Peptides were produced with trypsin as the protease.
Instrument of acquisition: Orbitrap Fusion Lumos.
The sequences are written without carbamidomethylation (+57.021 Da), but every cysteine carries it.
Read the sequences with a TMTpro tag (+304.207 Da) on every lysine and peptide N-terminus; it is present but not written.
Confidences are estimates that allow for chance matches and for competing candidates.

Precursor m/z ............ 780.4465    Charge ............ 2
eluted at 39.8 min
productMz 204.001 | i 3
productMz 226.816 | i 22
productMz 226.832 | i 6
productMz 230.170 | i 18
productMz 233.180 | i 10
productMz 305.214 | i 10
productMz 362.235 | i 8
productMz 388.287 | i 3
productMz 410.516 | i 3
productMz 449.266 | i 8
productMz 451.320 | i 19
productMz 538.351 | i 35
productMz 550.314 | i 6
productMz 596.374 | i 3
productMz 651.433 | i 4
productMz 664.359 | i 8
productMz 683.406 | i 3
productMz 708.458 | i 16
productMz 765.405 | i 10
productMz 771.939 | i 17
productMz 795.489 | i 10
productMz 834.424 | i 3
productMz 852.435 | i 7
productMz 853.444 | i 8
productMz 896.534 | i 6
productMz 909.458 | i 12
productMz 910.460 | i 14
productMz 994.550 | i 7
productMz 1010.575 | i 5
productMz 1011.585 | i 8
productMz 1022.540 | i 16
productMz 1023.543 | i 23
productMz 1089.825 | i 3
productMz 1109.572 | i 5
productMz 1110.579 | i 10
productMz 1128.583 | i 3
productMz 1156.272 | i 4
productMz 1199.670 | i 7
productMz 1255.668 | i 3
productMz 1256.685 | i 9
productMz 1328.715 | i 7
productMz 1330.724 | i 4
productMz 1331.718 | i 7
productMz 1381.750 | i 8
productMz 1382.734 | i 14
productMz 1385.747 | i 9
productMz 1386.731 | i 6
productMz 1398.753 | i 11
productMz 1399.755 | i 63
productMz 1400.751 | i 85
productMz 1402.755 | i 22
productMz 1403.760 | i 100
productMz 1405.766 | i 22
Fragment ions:
- cleaved tag, 305.214
- b1, 362.235
- b2, 449.266
- y1, 451.320
- y2, 538.351
- b3, 550.314
- y3, 651.433
- b4, 664.359
- y4, 708.458
- b5, 765.405
- p-NH3²⁺, 771.939
- y5, 795.489
- b6-H2O, 834.424
- b6, 852.435
- b6 M+1, 853.444
- y6, 896.534
- b7, 909.458
- b7 M+1, 910.460
- a8, 994.550
- y7, 1010.575
- b8, 1022.540
- b9, 1109.572
Best hit: GSTNTSGISK
Chance of being right: 0.99
PTMs: only the fixed ones | Chemical formula: C53[13C]14H116N14[15N]4O23 | Mass error: -1.8 ppm | Share of listed intensity explained: 32% | Bond coverage: 9 of 9 | Order not fixed by the main ion series: none